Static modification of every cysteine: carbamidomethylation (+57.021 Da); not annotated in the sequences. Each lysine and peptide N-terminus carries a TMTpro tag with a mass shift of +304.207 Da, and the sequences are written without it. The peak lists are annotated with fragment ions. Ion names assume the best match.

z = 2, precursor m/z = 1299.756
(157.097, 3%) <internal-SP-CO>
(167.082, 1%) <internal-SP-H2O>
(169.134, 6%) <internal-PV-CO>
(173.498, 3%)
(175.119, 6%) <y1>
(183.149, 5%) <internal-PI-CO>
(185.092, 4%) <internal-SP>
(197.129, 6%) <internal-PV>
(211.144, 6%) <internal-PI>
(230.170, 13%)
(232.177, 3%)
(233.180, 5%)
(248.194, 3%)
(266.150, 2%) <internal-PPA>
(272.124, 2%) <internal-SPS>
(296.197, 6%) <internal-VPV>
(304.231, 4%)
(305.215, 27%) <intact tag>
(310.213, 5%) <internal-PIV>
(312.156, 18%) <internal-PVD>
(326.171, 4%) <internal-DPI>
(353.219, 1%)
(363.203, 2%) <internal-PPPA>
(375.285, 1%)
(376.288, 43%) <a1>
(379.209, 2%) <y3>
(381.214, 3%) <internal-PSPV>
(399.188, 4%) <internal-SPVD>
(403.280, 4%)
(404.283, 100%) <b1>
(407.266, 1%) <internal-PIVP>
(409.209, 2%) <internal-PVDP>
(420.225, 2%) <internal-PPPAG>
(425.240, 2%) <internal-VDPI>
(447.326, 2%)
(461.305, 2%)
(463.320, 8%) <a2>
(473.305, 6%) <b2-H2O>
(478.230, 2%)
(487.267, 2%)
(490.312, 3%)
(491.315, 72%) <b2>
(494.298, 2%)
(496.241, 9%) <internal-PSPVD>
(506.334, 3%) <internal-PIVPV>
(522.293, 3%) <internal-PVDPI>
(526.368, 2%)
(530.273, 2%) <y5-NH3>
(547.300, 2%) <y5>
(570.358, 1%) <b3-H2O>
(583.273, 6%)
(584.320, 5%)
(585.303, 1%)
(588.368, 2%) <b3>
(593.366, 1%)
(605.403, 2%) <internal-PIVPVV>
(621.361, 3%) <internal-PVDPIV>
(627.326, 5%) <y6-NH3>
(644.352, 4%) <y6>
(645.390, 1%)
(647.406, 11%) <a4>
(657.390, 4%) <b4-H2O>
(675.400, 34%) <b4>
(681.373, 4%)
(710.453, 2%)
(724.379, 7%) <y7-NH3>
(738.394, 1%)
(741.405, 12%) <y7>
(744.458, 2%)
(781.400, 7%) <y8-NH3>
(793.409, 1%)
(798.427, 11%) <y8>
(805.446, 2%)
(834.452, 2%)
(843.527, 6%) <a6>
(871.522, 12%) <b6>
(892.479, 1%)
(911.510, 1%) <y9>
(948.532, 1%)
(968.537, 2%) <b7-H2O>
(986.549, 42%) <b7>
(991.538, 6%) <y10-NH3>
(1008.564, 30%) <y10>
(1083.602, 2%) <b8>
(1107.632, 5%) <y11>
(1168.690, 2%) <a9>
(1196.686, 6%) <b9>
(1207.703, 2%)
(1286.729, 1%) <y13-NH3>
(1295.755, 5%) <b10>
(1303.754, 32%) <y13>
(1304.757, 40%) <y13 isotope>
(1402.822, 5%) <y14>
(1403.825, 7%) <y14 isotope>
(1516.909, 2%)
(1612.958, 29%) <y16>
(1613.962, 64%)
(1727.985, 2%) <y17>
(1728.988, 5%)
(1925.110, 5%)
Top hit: VSPSPVDPIVPVVPIGPPPAGFR
ID confidence: 99%
Mods: only the fixed ones
Explained intensity: 81%
Backbone bonds with an ion: 18 of 22
Source protein: Pyruvate carboxylase, mitochondrial (Pc, P52873)
Protein positions: 520-542
Protein's organism: Rattus norvegicus
Observed mass: 2597.497 Da
Stretches of unproven order: P5-V6, P11-V12, P19-A20, G21-F22

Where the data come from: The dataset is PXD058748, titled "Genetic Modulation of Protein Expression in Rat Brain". Sample origin: Rattus norvegicus. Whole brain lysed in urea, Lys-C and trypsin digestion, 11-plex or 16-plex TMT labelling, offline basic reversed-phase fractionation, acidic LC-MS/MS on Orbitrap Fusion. Sample conditions: material: whole brain. Digestion of the proteins employed trypsin. Instrument: Orbitrap Fusion (fragmentation by HCD).